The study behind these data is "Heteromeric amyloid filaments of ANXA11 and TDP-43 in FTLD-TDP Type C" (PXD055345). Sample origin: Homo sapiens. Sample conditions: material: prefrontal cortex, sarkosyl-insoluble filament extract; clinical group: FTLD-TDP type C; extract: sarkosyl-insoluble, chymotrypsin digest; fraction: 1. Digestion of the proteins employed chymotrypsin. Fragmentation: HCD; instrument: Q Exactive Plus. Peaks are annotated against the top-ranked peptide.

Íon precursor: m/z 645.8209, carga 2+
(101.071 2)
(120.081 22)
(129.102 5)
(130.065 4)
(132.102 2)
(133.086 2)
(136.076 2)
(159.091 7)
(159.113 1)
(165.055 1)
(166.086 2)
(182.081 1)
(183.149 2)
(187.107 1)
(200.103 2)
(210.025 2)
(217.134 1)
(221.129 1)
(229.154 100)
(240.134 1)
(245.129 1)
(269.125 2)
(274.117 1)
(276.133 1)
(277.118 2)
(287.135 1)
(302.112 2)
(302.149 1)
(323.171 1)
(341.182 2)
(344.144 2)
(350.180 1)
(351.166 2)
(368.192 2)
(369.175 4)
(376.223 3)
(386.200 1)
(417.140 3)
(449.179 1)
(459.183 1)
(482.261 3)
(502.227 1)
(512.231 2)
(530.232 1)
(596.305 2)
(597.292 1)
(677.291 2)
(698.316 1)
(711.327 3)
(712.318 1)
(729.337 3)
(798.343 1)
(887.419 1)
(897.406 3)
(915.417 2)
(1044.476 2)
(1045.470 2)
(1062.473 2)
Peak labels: y1 +L (132.102) | y2 +P (229.154) | y3 +F (376.223) | b2 +QA (200.103) | b3 +S (287.135) | b4 +V (386.200) | b7 +LDD (729.337) | b8 +W (915.417) | b9 +F (1062.473) | y7-H2O (887.419) | b3-H2O (269.125) | b4-H2O (368.192) | b4-NH3 (369.175) | b5-NH3 (482.261) | b6-H2O (596.305) | b6-NH3 (597.292) | b7-H2O (711.327) | b7-NH3 (712.318) | b8-H2O (897.406) | b9-H2O (1044.476) | b9-NH3 (1045.470) | a1 (101.071) | int SV-CO (159.113) | int SV (187.107) | int FP-CO (217.134) | int FP (245.129) | int DW-CO (274.117) | int DW (302.112) | int LDD (344.144) | int DDW (417.140) | int DWF (449.179) | F immonium (120.081) | W immonium (159.091)
Rank 1: QASVLDDWFPL
Match confidence: 0.99
Other candidates: none in contention
Mods: none; Elemental formula: C61H87N13O18; Theoretical neutral mass: 1289.6292 Da; Share of listed intensity explained: 81%; Backbone bonds with an ion: 7 of 10; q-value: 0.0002; Precursor neutral mass: 1289.627 Da; Order not shown by the fragments: Q1-A2, L5-D7